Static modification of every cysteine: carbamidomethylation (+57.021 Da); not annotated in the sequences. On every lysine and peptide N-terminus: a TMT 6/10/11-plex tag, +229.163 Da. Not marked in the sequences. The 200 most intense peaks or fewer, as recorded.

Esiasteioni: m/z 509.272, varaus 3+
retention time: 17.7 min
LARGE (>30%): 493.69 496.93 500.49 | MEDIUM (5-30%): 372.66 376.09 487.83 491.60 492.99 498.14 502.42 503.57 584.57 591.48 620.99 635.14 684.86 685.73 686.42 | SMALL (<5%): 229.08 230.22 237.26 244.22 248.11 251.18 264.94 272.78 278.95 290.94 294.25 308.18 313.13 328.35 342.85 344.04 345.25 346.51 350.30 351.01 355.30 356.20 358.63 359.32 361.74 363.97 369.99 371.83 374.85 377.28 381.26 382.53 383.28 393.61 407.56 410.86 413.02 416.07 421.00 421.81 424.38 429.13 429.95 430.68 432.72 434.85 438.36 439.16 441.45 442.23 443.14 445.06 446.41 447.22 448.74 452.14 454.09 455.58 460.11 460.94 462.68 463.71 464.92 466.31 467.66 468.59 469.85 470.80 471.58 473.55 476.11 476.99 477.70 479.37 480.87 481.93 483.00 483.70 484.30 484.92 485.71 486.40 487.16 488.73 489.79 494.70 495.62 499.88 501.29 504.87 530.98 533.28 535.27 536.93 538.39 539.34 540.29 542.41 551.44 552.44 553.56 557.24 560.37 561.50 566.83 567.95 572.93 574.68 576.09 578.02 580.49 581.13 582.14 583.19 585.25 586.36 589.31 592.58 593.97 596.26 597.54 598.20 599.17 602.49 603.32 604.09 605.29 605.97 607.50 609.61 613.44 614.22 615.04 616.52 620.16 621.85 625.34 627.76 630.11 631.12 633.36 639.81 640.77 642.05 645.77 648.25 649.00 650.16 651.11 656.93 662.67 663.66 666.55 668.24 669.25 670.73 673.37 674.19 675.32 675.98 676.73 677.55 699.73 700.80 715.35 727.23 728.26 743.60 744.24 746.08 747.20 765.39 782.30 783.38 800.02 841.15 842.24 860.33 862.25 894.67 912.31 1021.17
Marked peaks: 503.57 is precursor-H2O+++; 502.42 is b6-H2O++; 376.09 is y1; 372.66 is b4++; 591.48 is y7++; 429.95 is b5++; 668.24 is y3; 782.30 is y4; 345.25 is b1; 669.25 is y3 isotope; 377.28 is y1 isotope; 783.38 is y4 isotope
Shortlist:
  DRNENYEK (very strong, 99%)
Modifications: only the fixed ones; Formula: C59[13C]8H106N16[15N]2O22; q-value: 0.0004; Protein match: Fatty acid-binding protein, intestinal (Fabp2, P55050); Residues: 10-17; Precursor neutral mass: 1524.794 Da; Specificity: one end was not made by the enzyme

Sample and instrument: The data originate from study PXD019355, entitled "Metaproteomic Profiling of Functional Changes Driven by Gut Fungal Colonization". Sample: Mus musculus. The sample: material: jejunal tissue. Proteins were subjected to digestion with trypsin. How were the spectra acquired? On Orbitrap Fusion Lumos, using CID. The fragment scans are low resolution (about ±0.5 m/z).